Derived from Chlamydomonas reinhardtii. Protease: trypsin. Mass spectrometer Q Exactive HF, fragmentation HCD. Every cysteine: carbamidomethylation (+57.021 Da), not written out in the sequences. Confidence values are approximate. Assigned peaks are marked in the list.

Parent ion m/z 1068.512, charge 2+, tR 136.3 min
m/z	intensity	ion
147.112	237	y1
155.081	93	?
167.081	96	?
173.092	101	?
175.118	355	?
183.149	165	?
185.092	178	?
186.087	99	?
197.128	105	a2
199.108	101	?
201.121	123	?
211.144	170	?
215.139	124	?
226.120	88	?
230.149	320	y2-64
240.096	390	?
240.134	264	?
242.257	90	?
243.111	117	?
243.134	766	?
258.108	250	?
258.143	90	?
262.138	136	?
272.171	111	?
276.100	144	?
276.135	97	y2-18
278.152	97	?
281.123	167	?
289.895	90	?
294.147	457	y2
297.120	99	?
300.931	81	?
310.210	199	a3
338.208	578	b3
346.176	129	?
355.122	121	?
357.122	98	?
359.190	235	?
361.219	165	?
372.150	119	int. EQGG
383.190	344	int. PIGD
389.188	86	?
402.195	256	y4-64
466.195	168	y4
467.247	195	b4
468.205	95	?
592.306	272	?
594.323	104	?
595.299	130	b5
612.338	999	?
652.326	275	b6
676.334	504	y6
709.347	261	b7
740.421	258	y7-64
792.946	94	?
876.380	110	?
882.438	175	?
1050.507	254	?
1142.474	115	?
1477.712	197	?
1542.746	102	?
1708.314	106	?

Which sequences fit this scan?
[-17.0265]-QLLEQGGMYSLEKPIGDM[+15.9949]K (confidence 0.90)

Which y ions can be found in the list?
y1, y2, y4 and y6.

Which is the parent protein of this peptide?
Dynein gamma chain, flagellar outer arm (ODA2, Q39575), residues 2513 to 2531 (not unique: other genes encoding it, 1).

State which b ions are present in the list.
b3, b4, b5, b6 and b7.

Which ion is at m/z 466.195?
m/z 466.195 is identified as y4, representing the last 4 residues (GDMK), charge 1+.